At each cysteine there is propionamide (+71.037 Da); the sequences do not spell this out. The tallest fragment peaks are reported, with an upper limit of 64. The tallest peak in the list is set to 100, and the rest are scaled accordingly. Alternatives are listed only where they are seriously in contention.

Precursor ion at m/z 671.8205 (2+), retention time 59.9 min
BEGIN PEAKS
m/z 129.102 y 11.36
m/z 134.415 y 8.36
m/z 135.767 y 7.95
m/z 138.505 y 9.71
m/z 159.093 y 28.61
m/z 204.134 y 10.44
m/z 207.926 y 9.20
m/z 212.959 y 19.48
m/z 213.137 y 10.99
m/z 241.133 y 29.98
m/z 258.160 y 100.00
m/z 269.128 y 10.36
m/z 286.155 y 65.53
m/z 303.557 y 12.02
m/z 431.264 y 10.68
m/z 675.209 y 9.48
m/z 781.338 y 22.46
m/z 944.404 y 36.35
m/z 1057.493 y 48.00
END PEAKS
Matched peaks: y2 204.134 | y7 781.338 | y8 944.404 | y9 1057.493 | b2 286.155 | y1-H2O 129.102 | a2 258.160 | immonium W 159.093
Ranking:
1. WVIYTTEMN[+0.9840]GK 80%

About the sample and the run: The sample was obtained from Bos taurus. The sample: strain: German Holstein; material: kidney cortex and medulla; medium: total mixed ration, 15% crude protein. Enzyme: trypsin. Instrument for these spectra: Q Exactive HF.